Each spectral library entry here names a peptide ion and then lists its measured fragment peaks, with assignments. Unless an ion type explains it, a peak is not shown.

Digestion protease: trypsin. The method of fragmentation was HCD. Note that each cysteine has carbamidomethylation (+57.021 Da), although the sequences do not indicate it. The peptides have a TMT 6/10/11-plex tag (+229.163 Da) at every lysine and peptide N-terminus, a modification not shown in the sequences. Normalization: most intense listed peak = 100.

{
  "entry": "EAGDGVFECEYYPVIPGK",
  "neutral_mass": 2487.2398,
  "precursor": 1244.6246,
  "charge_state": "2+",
  "peaks": [[1845.8177,1.7,"b14"],[1649.6848,7.4,"b12"],[1631.6875,1.3,"b12-H2O"],[1621.6895,4.8,"a12"],[1486.6251,13.8,"b11"],[1468.6128,1.2,"b11-H2O"],[1458.6304,7.0,"a11"],[1323.5630,22.4,"b10"],[1305.5593,2.5,"b10-H2O"],[1295.5684,6.6,"a10"],[1194.5189,6.2,"b9"],[1166.5260,2.7,"a9"],[1034.4910,17.3,"b8"],[1006.4936,2.5,"a8"],[1002.6079,2.5,"y7"],[905.4489,15.6,"b7"],[877.4531,3.4,"a7"],[839.5480,14.8,"y6"],[758.3820,33.6,"b6"],[740.3705,1.4,"b6-H2O"],[730.3870,13.3,"a6"],[659.3145,16.3,"b5"],[643.4290,14.7,"y4"],[602.2936,32.7,"b4"],[566.1868,2.3,"int. FECE"],[530.3458,100.0,"y3"],[512.3347,1.7,"y3-H2O"],[487.2682,3.6,"b3"],[473.2718,1.2,"int. YPVI"],[453.1406,3.5,"int. CEY"],[437.1462,2.6,"int. FEC"],[433.2946,4.1,"y2"],[430.2470,8.0,"b2"],[419.1198,2.3,"int. ECE"],[402.2521,2.7,"a2"],[401.1097,1.5,"int. ECE-H2O"],[376.2733,12.1,"y1"],[360.1896,2.4,"int. YPV"],[359.2105,11.3,"b1"],[331.2159,4.5,"a1"],[310.2104,1.5,"int. PVI"],[290.0788,5.1,"int. EC"],[277.1166,3.8,"int. FE"],[272.0683,1.3,"int. EC-H2O"],[261.1213,1.9,"int. YP"],[230.1687,27.4,"whole tag"],[197.1270,6.6,"int. PV"],[169.1322,7.3,"int. PV-CO"],[136.0746,14.6,"Imm-Y"],[133.0420,2.4,"Imm-C(cam)"],[120.0798,5.9,"Imm-F"]]
}
Match confidence: 0.99

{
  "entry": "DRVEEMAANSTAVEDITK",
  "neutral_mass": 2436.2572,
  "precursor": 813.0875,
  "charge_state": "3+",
  "peaks": [[1847.8506,5.1,"b15"],[1504.7155,9.9,"b12"],[1476.7197,15.9,"a12"],[1415.6718,5.3,"b11-H2O"],[1332.6332,5.7,"b10"],[1314.6204,5.5,"b10-H2O"],[1304.6390,10.3,"a10"],[1245.6019,19.3,"b9"],[1228.5802,5.3,"b9-NH3"],[1217.6045,7.6,"a9"],[1192.6586,7.2,"y9"],[1131.5583,28.7,"b8"],[1114.5359,4.9,"b8-NH3"],[1105.6217,7.3,"y8"],[1103.5641,19.4,"a8"],[1060.5211,24.4,"b7"],[1043.4919,10.2,"b7-NH3"],[1032.5283,12.9,"a7"],[1004.5746,24.0,"y7"],[989.4832,13.0,"b6"],[972.4577,10.9,"b6-NH3"],[961.4904,5.4,"a6"],[933.5385,42.7,"y6"],[924.4269,16.9,"b15++"],[858.4467,15.5,"b5"],[841.4180,20.3,"b5-NH3"],[834.4706,83.6,"y5"],[816.4631,16.1,"y5-H2O"],[802.3959,5.5,"b13++"],[752.8614,28.6,"b12++"],[743.8558,34.5,"b12-H2O++"],[729.4059,6.2,"b4"],[717.3432,36.9,"b11++"],[708.3380,91.9,"b11-H2O++"],[705.4293,65.5,"y4"],[666.8200,53.7,"b10++"],[657.8151,43.3,"b10-H2O++"],[623.3040,100.0,"b9++"],[614.7915,6.1,"b9-NH3++"],[590.4032,69.4,"y3"],[566.2830,54.0,"b8++"],[530.7646,51.4,"b7++"],[522.2520,5.8,"b7-NH3++"],[501.2943,5.7,"b2"],[495.2469,27.4,"b6++"],[477.3204,97.8,"y2"],[429.7271,24.1,"b5++"],[421.2142,4.9,"b5-NH3++"],[376.2734,63.1,"y1"],[365.2061,10.4,"b4++"],[345.1954,9.6,"b1"],[344.1425,8.7,"int. VED"],[245.0753,6.3,"int. ED"],[230.1689,51.3,"whole tag"],[229.1170,6.2,"int. VE"],[202.0810,5.1,"int. NS"],[201.1224,12.0,"int. VE-CO"],[186.0862,5.6,"int. AN"],[173.0907,7.0,"int. TA"],[171.1118,6.0,"int. AV"],[145.0963,4.9,"int. TA-CO"],[143.1171,11.2,"int. AV-CO"]]
}
Match confidence: 0.99

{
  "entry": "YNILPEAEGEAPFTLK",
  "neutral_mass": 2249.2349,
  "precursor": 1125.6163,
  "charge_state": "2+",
  "peaks": [[1630.8781,5.3,"y13"],[1517.7924,34.7,"y12"],[1499.7859,5.2,"y12-H2O"],[1420.7415,3.3,"y11"],[1416.7091,5.7,"b11"],[1345.6737,10.1,"b10"],[1317.6769,3.6,"a10"],[1291.6974,9.1,"y10"],[1220.6647,5.8,"y9"],[1216.6321,3.0,"b9"],[1159.6117,5.7,"b8"],[1091.6213,14.5,"y8"],[1034.6061,4.4,"y7"],[1030.5710,5.1,"b7"],[959.5322,11.0,"b6"],[931.5429,3.1,"a6"],[905.5577,23.2,"y6"],[834.5214,69.7,"y5"],[816.5128,3.7,"y5-H2O"],[737.4692,3.7,"y4"],[733.4384,74.4,"b4"],[705.4459,14.2,"a4"],[620.3556,86.8,"b3"],[613.2422,5.1,"int. PEAEGE"],[592.3611,63.8,"a3"],[590.4027,19.6,"y3"],[507.2726,95.6,"b2"],[489.3561,24.4,"y2"],[484.2003,3.1,"int. PEAEG"],[479.2783,11.3,"a2"],[427.1793,6.0,"int. PEAE"],[393.2308,25.6,"b1"],[376.2731,52.3,"y1"],[365.2360,11.2,"a1"],[346.1737,5.2,"int. PFT"],[328.1629,4.6,"int. PFT-H2O"],[298.1377,8.0,"int. PEA"],[258.1069,3.2,"int. AEG"],[245.1269,2.7,"int. PF"],[230.1686,100.0,"whole tag"],[228.1328,3.5,"int. NI"],[227.1012,6.7,"int. PE"],[217.1322,3.6,"int. PF-CO"],[201.0855,2.9,"int. EA"],[200.1380,4.0,"int. NI-CO"],[199.1063,2.7,"int. PE-CO"],[136.0746,4.7,"Imm-Y"],[120.0799,2.9,"Imm-F"]]
}
Match confidence: 0.99